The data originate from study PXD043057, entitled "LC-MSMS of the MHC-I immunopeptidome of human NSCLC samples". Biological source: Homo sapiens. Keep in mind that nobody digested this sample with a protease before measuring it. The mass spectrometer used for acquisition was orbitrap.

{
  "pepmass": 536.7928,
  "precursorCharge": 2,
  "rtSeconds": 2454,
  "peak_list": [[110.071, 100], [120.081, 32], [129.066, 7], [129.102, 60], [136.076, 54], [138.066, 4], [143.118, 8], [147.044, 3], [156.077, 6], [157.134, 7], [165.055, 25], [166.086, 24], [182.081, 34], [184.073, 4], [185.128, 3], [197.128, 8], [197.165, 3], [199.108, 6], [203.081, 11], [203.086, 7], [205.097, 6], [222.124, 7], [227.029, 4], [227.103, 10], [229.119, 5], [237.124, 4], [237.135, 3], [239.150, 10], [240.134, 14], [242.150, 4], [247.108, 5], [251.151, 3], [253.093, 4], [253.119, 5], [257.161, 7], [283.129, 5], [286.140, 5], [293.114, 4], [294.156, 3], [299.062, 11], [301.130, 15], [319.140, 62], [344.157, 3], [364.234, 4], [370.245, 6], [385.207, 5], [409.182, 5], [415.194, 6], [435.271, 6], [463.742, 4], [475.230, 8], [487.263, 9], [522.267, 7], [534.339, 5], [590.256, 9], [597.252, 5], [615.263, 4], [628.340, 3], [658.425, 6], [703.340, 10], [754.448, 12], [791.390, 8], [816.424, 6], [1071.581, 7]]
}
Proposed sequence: KQILDGVHY, 99%
Mods: none | Theoretical neutral mass: 1071.5713 Da | Mass error: -0.2 ppm | Intensity explained: 51% | Cleavages seen: 6 of 8 | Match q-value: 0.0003 | Source protein: Death-associated protein kinase 3 (DAPK3, O43293) | Protein positions: 121-129 | Organism: Homo sapiens | Neutral mass: 1071.571 Da
Assignments:
  110.071 immonium H
  136.076 immonium Y
  182.081 y_1
  229.119 int(LD)
  237.135 int(VH)
  239.150 b_2-H2O
  240.134 b_2-NH3
  242.150 int(QI)
  257.161 b_2
  286.140 int(LDG)
  294.156 int(GVH)
  301.130 y_2-H2O
  319.140 y_2
  370.245 b_3
  385.207 int(LDGV)
  409.182 int(DGVH)
  463.742 y_8-H2O^2
  475.230 y_4
  590.256 y_5
  703.340 y_6
  754.448 b_7
  816.424 y_7